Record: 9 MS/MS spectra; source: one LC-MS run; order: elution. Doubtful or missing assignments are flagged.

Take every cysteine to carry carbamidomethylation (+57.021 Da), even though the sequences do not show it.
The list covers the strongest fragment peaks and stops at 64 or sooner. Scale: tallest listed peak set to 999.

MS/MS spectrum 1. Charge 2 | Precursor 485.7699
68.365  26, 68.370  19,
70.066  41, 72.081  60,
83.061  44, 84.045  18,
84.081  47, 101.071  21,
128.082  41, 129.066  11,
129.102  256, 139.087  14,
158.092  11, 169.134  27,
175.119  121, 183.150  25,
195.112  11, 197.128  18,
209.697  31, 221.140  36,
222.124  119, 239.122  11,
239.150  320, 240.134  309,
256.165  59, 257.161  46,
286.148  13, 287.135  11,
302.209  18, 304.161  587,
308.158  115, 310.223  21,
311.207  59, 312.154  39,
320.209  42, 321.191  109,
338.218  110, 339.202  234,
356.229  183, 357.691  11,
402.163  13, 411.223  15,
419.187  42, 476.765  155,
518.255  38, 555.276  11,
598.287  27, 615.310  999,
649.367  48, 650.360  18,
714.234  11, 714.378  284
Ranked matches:
#1 QKVPVDER, very strong, 99%
Interpreted peaks:
  175.119 y1
  304.161 y2
  419.187 y3
  518.255 y4
  615.310 y5
  308.158 y5^2
  714.378 y6
  357.691 y6^2
  257.161 b2
  356.229 b3
  158.092 y1-NH3
  286.148 y2-H2O
  287.135 y2-NH3
  402.163 y3-NH3
  598.287 y5-NH3
  239.150 b2-H2O
  240.134 b2-NH3
  338.218 b3-H2O
  339.202 b3-NH3
  649.367 b6-H2O
  101.071 a1
  476.765 prec-H2O^2
  169.134 int VP-CO
  197.128 int VP
  312.154 int PVD
  411.223 int VPVD
  70.066 imm P
  72.081 imm V
  84.045 imm E-H2O
  84.081 imm K-NH3

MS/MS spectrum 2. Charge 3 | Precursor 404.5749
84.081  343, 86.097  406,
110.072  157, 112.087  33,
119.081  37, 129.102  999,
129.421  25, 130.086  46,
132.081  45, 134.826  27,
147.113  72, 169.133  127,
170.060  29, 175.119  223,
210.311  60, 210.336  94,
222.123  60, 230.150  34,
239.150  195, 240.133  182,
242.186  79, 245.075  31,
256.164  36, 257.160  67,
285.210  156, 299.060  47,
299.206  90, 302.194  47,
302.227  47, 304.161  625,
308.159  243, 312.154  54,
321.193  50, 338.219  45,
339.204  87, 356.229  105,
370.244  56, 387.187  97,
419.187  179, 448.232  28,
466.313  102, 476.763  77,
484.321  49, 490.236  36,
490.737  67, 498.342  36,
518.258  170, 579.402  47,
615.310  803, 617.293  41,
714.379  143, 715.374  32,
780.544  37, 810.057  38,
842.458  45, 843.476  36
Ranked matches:
#1 LKQKVPVDER, very strong, 99%
Interpreted peaks:
  175.119 y1
  304.161 y2
  419.187 y3
  518.258 y4
  615.310 y5
  308.159 y5^2
  714.379 y6
  242.186 b2
  370.244 b3
  498.342 b4
  299.206 b5^2
  476.763 y8-H2O^2
  579.402 b5-H2O
  245.075 int DE
  257.160 int KQ
  312.154 int PVD
  356.229 int QKV
  484.321 int KQKV
  84.081 imm K-NH3
  86.097 imm L/I
  112.087 imm R-NH3

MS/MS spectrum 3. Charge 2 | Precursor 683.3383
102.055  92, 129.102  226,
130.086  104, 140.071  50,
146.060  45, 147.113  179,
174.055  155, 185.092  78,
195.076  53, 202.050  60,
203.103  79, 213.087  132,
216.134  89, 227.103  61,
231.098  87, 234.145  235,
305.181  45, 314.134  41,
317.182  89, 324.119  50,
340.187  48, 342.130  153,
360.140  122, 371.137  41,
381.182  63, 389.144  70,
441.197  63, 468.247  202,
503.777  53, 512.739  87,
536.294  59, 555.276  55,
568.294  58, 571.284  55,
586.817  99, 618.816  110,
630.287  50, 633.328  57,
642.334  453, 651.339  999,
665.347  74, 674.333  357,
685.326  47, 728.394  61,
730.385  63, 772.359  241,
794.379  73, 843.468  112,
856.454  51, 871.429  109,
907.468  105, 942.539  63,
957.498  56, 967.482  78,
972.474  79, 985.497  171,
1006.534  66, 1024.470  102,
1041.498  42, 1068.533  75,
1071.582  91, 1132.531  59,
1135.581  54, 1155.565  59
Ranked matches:
#1 ETEVLRQEM(ox)SK, very strong, 99%
Interpreted peaks:
  147.113 y1
  234.145 y2
  381.182 y3
  794.379 y6
  907.468 y7
  1006.534 y8
  1135.581 y9
  568.294 y9^2
  618.816 y10^2
  231.098 b2
  360.140 b3
  728.394 b6
  856.454 b7
  985.497 b8
  1132.531 b9
  129.102 y1-H2O
  130.086 y1-NH3
  216.134 y2-H2O
  317.182 y3-CH4SO
  730.385 y6-CH4SO
  843.468 y7-CH4SO
  942.539 y8-CH4SO
  1071.582 y9-CH4SO
  536.294 y9-CH4SO^2
  586.817 y10-CH4SO^2
  213.087 b2-H2O
  342.130 b3-H2O
  441.197 b4-H2O
  967.482 b8-H2O
  1068.533 b9-CH4SO
  1155.565 b10-CH4SO
  102.055 a1
  203.103 a2
  957.498 a8
  651.339 prec-CH4SO^2
  674.333 prec-H2O^2

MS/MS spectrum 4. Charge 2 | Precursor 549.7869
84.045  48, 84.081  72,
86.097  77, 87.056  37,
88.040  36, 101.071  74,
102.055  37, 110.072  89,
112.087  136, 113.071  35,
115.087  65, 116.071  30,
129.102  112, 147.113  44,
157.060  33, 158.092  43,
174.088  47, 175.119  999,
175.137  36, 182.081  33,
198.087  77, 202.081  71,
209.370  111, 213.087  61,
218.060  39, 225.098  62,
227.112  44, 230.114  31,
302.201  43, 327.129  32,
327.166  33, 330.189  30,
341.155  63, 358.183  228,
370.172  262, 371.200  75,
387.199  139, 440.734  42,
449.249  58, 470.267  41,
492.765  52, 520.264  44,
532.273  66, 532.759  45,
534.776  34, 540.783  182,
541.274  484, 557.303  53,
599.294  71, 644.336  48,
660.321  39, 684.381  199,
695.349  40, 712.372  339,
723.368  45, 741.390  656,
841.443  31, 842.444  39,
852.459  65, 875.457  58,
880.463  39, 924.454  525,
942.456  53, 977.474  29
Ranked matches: no reliable match

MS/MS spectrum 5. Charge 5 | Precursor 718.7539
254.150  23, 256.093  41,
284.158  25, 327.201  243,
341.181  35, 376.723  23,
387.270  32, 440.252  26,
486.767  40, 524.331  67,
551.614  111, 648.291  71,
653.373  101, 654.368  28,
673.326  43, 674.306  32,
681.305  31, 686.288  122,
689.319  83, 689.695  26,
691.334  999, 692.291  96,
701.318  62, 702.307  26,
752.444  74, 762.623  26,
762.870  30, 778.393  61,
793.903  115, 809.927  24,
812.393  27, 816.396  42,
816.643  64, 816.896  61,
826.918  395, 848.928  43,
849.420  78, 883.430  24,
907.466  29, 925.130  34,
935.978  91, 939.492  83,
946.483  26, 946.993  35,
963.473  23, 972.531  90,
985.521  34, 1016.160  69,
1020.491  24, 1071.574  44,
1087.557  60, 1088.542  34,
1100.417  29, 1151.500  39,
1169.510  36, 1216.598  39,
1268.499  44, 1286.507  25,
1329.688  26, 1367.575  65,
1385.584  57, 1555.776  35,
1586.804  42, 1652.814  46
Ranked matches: no confident match
Some peaks fit a peptide that may have been co-isolated: SPVGVQPILNEHTFCAGLSK (3+), giving b3 284.158, b4 341.181, b5 440.252, y8 883.430, y9 1020.491, y14 1586.804

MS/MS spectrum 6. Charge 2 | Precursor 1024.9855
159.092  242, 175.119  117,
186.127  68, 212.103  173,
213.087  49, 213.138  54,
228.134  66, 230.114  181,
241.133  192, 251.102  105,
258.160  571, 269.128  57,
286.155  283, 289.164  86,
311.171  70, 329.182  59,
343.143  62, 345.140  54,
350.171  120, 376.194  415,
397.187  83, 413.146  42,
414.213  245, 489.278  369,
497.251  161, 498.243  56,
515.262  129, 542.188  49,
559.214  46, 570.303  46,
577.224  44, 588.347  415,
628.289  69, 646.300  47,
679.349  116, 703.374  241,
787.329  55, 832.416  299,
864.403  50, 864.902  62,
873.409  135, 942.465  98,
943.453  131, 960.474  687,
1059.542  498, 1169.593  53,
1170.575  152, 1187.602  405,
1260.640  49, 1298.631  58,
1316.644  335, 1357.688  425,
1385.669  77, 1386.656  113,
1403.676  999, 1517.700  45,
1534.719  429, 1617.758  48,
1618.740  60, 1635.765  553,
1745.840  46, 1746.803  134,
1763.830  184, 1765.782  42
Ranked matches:
#1 WVQTMSEQVQEDVLSNR, very strong, 99%
Interpreted peaks:
  175.119 y1
  289.164 y2
  376.194 y3
  489.278 y4
  588.347 y5
  703.374 y6
  832.416 y7
  960.474 y8
  1059.542 y9
  1187.602 y10
  1316.644 y11
  1403.676 y12
  1534.719 y13
  1635.765 y14
  1763.830 y15
  286.155 b2
  414.213 b3
  515.262 b4
  646.300 b5
  942.465 y8-H2O
  943.453 y8-NH3
  1169.593 y10-H2O
  1170.575 y10-NH3
  1298.631 y11-H2O
  1385.669 y12-H2O
  1386.656 y12-NH3
  1517.700 y13-NH3
  1617.758 y14-H2O
  1618.740 y14-NH3
  1746.803 y15-NH3
  873.409 y15-H2O^2
  397.187 b3-NH3
  497.251 b4-H2O
  628.289 b5-H2O
  258.160 a2
  212.103 int QT-H2O
  228.134 int VQ
  230.114 int QT
  311.171 int VQT-H2O
  329.182 int VQT
  345.140 int SEQ
  159.092 imm W

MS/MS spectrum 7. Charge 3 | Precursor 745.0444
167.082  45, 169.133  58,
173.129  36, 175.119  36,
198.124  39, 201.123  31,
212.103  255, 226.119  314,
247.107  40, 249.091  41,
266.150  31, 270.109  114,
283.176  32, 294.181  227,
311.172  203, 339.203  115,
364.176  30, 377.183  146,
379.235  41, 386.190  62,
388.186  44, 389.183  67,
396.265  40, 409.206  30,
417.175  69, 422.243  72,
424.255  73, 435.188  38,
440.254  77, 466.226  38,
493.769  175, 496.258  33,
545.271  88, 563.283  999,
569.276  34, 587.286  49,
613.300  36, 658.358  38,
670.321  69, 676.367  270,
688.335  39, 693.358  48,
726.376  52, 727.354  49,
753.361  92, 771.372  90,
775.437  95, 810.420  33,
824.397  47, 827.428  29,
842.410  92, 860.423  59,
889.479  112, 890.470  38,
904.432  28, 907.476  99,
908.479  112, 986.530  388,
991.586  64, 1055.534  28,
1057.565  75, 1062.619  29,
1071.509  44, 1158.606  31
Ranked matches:
#1 (pyro)-QYLPQLTM(ox)TTAPNVLPGDFK, very strong, 99%
Interpreted peaks:
  294.181 y2
  409.206 y3
  466.226 y4
  563.283 y5
  676.367 y6
  775.437 y7
  889.479 y8
  986.530 y9
  493.769 y9^2
  1057.565 y10
  1158.606 y11
  388.186 b3
  613.300 b5
  726.376 b6
  827.428 b7
  545.271 y5-H2O
  658.358 y6-H2O
  247.107 a2
  198.124 int PQ-CO
  212.103 int PN
  226.119 int PQ
  249.091 int TM(ox)
  270.109 int PGD
  311.172 int PNV
  339.203 int LPQ
  417.175 int PGDF
  424.255 int PNVL
  587.286 int PQLTM(ox)
  688.335 int PQLTM(ox)T

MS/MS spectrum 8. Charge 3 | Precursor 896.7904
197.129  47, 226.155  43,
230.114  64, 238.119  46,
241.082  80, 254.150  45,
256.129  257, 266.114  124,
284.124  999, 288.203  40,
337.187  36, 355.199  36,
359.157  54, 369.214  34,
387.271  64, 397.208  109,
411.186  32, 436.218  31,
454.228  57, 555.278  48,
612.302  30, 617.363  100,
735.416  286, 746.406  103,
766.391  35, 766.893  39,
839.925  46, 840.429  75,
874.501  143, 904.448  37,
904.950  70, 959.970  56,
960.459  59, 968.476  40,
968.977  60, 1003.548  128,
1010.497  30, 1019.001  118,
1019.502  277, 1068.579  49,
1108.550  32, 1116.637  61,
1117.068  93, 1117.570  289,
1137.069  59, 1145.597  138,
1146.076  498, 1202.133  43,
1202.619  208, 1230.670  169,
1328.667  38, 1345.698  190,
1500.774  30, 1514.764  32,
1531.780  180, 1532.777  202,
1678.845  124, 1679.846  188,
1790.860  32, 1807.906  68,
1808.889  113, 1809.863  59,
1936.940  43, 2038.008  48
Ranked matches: unknown

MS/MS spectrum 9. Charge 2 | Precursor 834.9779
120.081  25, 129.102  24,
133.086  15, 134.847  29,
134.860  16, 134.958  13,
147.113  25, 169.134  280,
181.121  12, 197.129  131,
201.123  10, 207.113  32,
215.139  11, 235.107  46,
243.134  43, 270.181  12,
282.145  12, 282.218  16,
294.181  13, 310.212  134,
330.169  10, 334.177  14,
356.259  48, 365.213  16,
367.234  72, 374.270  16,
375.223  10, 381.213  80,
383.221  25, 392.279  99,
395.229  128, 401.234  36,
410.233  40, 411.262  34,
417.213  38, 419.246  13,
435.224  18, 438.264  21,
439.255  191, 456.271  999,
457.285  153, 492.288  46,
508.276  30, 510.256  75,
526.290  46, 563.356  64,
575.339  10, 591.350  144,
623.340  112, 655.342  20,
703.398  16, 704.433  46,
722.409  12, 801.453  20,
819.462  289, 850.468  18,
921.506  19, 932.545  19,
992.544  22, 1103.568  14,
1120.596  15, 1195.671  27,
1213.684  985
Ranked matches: unassigned

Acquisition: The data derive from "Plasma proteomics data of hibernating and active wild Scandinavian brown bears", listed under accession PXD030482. Organism of origin: Ursus arctos arctos. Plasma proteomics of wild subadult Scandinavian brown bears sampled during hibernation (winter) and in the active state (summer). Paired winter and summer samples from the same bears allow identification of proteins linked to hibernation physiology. The sample: material: blood plasma (EDTA); extract: 50K MWCO filter permeate. Digestion enzyme: trypsin. Measured on Q Exactive HF (HCD).